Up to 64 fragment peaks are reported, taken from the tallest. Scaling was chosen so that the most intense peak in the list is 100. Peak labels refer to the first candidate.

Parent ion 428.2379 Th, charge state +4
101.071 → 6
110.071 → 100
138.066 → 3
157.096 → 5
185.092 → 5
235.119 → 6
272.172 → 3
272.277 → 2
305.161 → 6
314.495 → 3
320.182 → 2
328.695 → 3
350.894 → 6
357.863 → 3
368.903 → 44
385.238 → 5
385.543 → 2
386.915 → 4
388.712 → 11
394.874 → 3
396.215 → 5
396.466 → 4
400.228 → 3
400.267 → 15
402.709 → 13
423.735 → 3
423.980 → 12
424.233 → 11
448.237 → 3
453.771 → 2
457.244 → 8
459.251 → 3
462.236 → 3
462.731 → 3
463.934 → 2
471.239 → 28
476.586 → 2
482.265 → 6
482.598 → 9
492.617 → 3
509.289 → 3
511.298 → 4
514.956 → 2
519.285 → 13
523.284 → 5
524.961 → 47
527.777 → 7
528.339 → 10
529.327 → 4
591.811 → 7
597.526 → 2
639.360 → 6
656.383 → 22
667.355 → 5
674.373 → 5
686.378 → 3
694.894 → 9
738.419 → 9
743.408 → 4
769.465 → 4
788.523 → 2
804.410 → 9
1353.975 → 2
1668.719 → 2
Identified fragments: 110.071 [imm(H)] | 524.961 [y13^3] | 471.239 [b8^2] | 656.383 [y5] | 400.267 [y3] | 402.709 [b7^2] | 423.980 [precursor-NH3^4] | 424.233 [precursor-NH3^4 isotope] | 694.894 [y11^2] | 804.410 [b7] | 738.419 [y12^2] | 527.777 [b9^2] | 591.811 [b10^2] | 639.360 [y5-NH3] | 101.071 [imm(Q)] | 235.119 [b2] | 185.092 [internal PS] | 385.238 [y6^2] | 157.096 [internal PS-CO] | 667.355 [internal PSPRTQ] | 769.465 [y6] | 511.298 [y4-NH3] | 423.735 [precursor-H2O^4] | 462.236 [b8-H2O^2] | 314.495 [b8^3] | 509.289 [y8-NH3^2] | 492.617 [y12^3] | 462.731 [b8-NH3^2] | 328.695 [y5^2] | 686.378 [y11-NH3^2] | 394.874 [b10^3] | 453.771 [y7^2] | 320.182 [y5-NH3^2]
First choice: HPSPRTQHIQQPRK
Probability correct: 0.99
Theoretical neutral mass: 1708.9234 Da
Precursor error: -0.5 ppm
Source protein: Death-associated protein 1 (DAP, P51397)
Protein's organism: Homo sapiens
Stretches of unproven order: P4-Q7, P12-K14

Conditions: Sampled organism(s): Homo sapiens. Protease: trypsin. Fragmentation type: HCD.